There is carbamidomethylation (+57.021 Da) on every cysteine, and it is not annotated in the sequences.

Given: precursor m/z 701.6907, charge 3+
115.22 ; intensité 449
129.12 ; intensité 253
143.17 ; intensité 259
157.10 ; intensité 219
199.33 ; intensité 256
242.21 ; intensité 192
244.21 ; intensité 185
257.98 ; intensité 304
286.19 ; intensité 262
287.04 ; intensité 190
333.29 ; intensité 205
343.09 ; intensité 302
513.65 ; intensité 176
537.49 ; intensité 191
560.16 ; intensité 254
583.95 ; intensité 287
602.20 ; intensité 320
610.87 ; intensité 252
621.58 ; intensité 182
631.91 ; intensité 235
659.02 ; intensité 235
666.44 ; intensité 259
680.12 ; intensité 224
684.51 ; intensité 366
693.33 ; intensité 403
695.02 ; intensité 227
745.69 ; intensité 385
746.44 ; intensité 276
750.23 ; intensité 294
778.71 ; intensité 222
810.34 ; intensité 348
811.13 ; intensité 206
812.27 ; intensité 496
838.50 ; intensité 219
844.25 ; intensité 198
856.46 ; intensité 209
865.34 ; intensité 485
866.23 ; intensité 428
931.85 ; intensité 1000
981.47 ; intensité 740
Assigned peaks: 602.20: y10²⁺ | 666.44: y11²⁺ | 695.02: y12²⁺ | 745.69: y13²⁺ | 810.34: y14²⁺ | 931.85: y16²⁺ | 621.58: y16³⁺ | 981.47: y17²⁺ | 143.17: b1 | 242.21: b2 | 680.12: b12²⁺ | 865.34: b15²⁺ | 157.10: y1-H2O | 286.19: y2-H2O | 115.22: a1
Top hit: [+43.0058]-VVDQETGEDLTEKLKAER (doubtful)

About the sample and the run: The sample under study is from Methylorubrum extorquens PA1. The protein sample was treated with trypsin for digestion. MS2 spectra: HCD, acquired on Orbitrap Fusion. Low-resolution MS/MS; allow 0.5 m/z on fragment masses.